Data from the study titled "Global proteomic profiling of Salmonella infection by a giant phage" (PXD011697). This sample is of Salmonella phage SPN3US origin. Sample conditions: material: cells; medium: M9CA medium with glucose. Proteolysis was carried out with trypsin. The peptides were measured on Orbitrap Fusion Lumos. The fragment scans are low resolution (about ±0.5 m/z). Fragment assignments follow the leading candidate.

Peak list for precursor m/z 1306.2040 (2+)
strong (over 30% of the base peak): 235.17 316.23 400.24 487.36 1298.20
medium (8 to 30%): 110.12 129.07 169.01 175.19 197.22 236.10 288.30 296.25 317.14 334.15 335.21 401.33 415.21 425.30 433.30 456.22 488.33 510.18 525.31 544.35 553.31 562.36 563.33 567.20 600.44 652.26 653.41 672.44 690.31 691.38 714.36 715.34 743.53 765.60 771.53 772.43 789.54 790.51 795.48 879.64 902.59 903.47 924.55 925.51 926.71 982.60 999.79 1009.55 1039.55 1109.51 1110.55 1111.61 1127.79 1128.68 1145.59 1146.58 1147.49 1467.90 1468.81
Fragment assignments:
175.19	y1
400.24	y3
487.36	y4
600.44	y5
714.36	y6
924.55	y8
1109.51	y10
235.17	b2
334.15	b3
433.30	b4
562.36	b5
690.31	b6
789.54	b7
902.59	b8
1145.59	b10
316.23	b3-H2O
415.21	b4-H2O
544.35	b5-H2O
672.44	b6-H2O
771.53	b7-H2O
772.43	b7-NH3
1128.68	b10-NH3
488.33	y4 isotope
Call: HPVVEQVLNEPFIANPLNLSPQR - 99%
PTMs: none | Molecular formula: C118H187N33O34 | Matched intensity: 47% | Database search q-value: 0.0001 | Precursor neutral mass: 2610.393 Da | Residues whose order the peaks leave open: H1-P2, N9-E10, P11-I13, A14-N15, P16-L17, P21-Q22